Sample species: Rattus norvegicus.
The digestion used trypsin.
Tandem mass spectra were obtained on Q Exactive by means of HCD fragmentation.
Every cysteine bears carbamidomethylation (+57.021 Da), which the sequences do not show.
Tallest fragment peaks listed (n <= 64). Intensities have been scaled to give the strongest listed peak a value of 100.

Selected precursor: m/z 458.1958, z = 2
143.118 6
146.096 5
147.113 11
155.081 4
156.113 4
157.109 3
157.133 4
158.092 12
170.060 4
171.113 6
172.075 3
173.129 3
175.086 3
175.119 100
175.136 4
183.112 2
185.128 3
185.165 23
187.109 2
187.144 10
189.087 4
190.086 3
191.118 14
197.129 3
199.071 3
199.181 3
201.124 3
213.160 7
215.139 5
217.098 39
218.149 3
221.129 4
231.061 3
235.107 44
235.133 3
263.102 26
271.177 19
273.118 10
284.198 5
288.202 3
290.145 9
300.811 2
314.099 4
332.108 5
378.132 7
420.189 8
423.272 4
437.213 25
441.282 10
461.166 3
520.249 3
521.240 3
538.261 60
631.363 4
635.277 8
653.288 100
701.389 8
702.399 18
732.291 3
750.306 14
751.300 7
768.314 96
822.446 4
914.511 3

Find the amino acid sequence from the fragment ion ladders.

The precursor ion at m/z 458.1958 carries charge 2+, so its neutral mass is 914.377 Da.

Start at 19.018 (water plus a proton) and follow the y series from the C-terminus:
y1 175.119: +156.101 = R
y2 290.145: +115.026 = D
y3 437.213: +147.068 = F
y4 538.261: +101.048 = T
y5 653.288: +115.027 = D
y6 768.314: +115.026 = D
What remains between the final y ion and the whole peptide (MH+)? 147.07 = F

b-ion series, N-terminus onward, starting at 1.007 (a proton):
b2 263.102: +262.095 = a gap that could be D + F, or M + M
b3 378.132: +115.030 = D

So the match is FDDTFDR, and its mass works out to 914.377 Da.

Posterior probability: 99%
Annotation: 157.11 y1-H2O+ | 158.09 y1-NH3+ | 175.12 y1+ | 231.06 internal-DD | 235.11 a2+ | 263.10 b2+ | 273.12 y2-NH3+ | 290.15 y2+ | 314.10 internal-DDT-H2O | 332.11 internal-DDT | 378.13 b3+ | 420.19 y3-NH3+ | 437.21 y3+ | 461.17 b4-H2O+ | 520.25 y4-H2O+ | 521.24 y4-NH3+ | 538.26 y4+ | 635.28 y5-H2O+ | 653.29 y5+ | 750.31 y6-H2O+ | 768.31 y6+